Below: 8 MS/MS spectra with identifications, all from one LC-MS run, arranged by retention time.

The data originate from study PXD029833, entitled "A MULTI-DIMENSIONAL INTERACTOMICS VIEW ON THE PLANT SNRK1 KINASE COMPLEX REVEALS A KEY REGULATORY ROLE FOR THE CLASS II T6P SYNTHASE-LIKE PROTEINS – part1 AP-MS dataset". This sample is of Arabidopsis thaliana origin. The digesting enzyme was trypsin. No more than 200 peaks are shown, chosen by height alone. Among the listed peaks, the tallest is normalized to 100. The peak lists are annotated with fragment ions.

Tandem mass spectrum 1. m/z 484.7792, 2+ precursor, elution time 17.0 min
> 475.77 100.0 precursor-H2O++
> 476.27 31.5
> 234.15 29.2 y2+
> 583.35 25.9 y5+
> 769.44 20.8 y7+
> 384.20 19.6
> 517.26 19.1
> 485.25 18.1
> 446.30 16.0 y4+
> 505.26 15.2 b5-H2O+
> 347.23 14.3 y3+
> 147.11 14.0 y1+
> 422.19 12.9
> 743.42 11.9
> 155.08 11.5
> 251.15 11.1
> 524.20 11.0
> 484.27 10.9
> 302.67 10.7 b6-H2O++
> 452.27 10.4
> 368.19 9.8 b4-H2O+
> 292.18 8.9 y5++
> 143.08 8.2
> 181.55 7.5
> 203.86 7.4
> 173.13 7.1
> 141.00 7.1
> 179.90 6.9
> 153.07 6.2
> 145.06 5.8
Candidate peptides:
  QASVHVLSK [0.99]
Calculated monoisotopic mass: 967.5451 Da | Precursor mass error: -1.3 ppm | Cleavages seen: 6 of 8

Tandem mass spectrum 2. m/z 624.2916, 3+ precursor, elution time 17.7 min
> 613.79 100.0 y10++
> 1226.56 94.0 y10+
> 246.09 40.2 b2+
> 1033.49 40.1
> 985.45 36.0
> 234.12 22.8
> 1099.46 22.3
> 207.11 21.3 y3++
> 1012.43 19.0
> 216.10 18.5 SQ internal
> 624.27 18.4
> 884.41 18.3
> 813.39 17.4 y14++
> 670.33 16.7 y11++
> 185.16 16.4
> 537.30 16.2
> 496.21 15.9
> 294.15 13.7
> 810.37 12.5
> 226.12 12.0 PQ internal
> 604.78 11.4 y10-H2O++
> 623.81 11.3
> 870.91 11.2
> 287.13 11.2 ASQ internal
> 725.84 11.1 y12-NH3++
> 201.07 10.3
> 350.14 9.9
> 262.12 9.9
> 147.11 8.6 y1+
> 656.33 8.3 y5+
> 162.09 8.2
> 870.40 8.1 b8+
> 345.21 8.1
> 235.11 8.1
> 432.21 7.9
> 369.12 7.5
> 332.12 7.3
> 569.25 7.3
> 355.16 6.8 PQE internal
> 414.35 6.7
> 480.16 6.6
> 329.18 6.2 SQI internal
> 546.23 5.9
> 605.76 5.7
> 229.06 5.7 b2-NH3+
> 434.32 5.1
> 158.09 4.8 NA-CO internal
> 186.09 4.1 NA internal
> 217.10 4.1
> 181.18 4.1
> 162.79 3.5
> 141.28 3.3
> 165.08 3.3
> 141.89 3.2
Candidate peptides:
  MNASQIPQESEDKEHK [0.90]
Calculated monoisotopic mass: 1869.8527 Da | Precursor mass error: +0.1 ppm | Cleavages seen: 7 of 15
Another precursor seems to contribute: FSDSSVQSDM[+15.9949]K/2 at m/z 623.77, with b2+ 235.11, y2+ 294.15, b3+ 350.14, y5+ 624.27, y7+ 810.37, y9+ 1012.43, y10+ 1099.46

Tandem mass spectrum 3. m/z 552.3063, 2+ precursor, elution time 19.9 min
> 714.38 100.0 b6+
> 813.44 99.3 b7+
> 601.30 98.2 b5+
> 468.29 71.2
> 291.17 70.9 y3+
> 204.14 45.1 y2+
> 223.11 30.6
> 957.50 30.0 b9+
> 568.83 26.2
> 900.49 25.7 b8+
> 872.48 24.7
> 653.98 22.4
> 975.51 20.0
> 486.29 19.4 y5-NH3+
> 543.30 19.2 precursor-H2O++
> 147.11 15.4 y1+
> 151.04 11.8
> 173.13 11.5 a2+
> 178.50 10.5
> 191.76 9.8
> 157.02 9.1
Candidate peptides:
  SIREDIVSGK [0.99]
Calculated monoisotopic mass: 1102.5982 Da | Precursor mass error: -0.2 ppm | Cleavages seen: 5 of 9 | Taxon: Arabidopsis thaliana

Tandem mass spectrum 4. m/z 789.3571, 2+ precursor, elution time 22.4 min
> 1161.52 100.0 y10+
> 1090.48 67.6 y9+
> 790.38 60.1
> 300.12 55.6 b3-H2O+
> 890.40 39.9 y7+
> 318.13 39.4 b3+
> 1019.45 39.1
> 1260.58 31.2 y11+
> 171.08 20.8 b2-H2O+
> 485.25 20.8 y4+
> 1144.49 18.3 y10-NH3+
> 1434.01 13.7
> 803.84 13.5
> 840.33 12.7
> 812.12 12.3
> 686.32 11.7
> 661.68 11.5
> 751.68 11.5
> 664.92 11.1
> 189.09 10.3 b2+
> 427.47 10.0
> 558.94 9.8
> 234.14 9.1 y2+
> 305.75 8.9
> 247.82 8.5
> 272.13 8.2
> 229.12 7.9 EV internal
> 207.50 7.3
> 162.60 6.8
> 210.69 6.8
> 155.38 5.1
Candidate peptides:
  STEVAAEFEEHNSK [0.99]
Calculated monoisotopic mass: 1576.7005 Da | Precursor mass error: -0.6 ppm | Cleavages seen: 7 of 13

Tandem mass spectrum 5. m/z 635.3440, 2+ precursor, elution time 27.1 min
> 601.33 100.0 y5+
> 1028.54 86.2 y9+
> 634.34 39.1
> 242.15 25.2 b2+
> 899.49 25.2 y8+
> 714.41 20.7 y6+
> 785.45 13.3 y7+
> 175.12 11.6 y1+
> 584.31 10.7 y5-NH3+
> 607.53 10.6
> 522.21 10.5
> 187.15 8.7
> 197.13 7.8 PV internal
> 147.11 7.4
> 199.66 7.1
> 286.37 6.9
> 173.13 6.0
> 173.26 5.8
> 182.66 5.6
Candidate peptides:
  LQENAIPVTER [0.99]
Calculated monoisotopic mass: 1268.6725 Da | Precursor mass error: +0.8 ppm | Cleavages seen: 6 of 10

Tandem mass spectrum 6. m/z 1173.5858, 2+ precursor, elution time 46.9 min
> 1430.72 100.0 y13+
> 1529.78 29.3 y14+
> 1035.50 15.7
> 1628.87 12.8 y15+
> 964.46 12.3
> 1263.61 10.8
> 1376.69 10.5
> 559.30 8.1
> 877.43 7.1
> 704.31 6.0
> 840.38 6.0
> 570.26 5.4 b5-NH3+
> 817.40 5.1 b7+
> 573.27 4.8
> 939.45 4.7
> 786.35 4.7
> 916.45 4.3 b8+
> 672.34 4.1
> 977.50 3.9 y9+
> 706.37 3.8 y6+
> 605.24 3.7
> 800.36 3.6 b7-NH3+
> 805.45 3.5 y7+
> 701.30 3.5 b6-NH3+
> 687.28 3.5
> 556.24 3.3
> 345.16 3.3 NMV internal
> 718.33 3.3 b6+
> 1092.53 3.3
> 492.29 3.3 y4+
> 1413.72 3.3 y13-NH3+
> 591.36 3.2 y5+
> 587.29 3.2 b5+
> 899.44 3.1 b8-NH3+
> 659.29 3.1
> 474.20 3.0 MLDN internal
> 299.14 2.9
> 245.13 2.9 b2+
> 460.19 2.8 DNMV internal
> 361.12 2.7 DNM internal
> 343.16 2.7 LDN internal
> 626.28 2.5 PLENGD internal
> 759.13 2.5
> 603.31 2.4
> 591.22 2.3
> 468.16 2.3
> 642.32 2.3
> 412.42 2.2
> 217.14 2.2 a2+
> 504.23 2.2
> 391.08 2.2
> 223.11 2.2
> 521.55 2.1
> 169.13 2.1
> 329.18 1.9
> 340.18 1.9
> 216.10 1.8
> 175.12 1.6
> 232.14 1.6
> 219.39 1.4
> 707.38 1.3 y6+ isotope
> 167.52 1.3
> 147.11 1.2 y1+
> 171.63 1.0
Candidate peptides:
  IMLDNMVVPLENGDVDVTMLK [0.99]
Calculated monoisotopic mass: 2345.1681 Da | Precursor mass error: -4.7 ppm | Cleavages seen: 11 of 20

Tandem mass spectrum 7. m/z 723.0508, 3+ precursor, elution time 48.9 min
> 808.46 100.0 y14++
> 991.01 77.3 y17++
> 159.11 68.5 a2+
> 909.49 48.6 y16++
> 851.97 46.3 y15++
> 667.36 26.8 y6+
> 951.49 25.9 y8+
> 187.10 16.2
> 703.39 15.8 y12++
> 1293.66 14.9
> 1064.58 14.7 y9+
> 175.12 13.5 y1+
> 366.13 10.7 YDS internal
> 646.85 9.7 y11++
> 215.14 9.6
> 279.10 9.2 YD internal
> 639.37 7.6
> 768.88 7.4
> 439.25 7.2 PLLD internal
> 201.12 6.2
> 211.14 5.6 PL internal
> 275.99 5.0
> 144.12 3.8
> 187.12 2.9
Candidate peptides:
  SVYDSPLLDLLFHGAQVHR [0.99]
Calculated monoisotopic mass: 2166.1222 Da | Precursor mass error: +3.9 ppm | Cleavages seen: 10 of 18

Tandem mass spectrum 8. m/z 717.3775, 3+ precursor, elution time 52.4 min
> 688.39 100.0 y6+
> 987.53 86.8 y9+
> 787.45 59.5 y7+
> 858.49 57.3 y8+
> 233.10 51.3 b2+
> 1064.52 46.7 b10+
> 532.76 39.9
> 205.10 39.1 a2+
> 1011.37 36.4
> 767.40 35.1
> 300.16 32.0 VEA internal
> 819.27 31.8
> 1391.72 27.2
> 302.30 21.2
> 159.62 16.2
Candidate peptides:
  TMVFANTVEAVEAVADILEK [0.90]
Calculated monoisotopic mass: 2149.0977 Da | Precursor mass error: +6.0 ppm | Cleavages seen: 6 of 19